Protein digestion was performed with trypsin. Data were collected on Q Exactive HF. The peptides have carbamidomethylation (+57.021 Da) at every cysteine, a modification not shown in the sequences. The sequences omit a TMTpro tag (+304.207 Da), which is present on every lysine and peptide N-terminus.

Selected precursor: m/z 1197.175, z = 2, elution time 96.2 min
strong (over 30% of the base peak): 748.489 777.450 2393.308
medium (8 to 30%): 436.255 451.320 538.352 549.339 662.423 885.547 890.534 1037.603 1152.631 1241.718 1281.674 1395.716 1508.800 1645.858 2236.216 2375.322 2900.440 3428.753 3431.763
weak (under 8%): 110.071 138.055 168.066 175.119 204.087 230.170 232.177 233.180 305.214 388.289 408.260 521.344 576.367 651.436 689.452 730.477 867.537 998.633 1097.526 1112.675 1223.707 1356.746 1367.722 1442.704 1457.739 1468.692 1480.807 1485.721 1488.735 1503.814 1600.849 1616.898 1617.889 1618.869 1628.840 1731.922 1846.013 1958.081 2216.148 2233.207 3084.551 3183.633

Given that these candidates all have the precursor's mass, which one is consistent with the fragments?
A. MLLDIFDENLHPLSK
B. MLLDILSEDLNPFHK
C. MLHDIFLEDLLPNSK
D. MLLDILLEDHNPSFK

Answer A: MLLDIFDENLHPLSK. Number of matched b and y ions: 24 for A, 10 for B, 5 for C and 10 for D.

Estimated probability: 99%
Fragment assignments:
immonium H 110.071
cleaved tag 305.214
a1 408.260
b1 436.255
y1 451.320
a2 521.344
y2 538.352
b2 549.339
y3 651.436
b3 662.423
y4-H2O 730.477
y4 748.489
b4 777.450
y5-H2O 867.537
y5 885.547
b5 890.534
y6 998.633
b6 1037.603
y7 1112.675
b7 1152.631
y8-H2O 1223.707
y8 1241.718
b8 1281.674
y9 1356.746
a9 1367.722
b9 1395.716
a10 1480.807
y10 1503.814
b10 1508.800
y11 1616.898
b11-NH3 1628.840
b11 1645.858
y12 1731.922
y14 1958.081